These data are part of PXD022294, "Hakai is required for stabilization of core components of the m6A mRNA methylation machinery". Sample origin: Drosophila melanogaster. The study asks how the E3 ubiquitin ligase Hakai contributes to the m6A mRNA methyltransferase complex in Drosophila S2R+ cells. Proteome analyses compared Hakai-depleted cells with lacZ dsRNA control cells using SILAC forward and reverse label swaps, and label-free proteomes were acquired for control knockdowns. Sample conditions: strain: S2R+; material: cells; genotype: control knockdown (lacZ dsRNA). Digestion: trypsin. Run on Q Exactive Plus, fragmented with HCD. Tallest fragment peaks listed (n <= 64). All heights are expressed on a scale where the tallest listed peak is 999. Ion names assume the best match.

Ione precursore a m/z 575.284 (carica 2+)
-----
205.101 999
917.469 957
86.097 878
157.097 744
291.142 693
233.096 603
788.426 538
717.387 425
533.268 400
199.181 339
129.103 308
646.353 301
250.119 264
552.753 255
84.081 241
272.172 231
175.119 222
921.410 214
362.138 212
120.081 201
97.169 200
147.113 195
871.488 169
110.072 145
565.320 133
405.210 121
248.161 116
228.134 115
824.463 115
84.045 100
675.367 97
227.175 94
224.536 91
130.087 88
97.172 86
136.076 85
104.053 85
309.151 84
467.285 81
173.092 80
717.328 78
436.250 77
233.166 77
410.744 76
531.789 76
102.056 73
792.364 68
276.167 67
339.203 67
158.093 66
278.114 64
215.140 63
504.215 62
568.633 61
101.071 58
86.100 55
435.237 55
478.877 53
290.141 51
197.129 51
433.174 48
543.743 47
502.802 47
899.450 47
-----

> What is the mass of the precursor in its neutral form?
1148.553 Da; that is (m/z − 1.00728) times 2.

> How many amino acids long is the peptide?
10 residues.

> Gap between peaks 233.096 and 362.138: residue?
gap=129.042; residue=glutamate (E); residue mass=129.043

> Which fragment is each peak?
175.119: y1, 276.167: y2, 405.210: y3, 533.268: y4, 646.353: y5, 717.387: y6, 788.426: y7, 917.469: y8, 233.096: b2, 362.138: b3, 433.174: b4, 504.215: b5, 158.093: y1-NH3, 899.450: y8-H2O, 205.101: a2, 84.045: Imm-E-H2O, 86.097: Imm-L/I, 101.071: Imm-Q, 102.056: Imm-E, 104.053: Imm-M

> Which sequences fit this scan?
TMEAAIQETR, probability 99%

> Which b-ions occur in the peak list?
b2, b3, b4 and b5.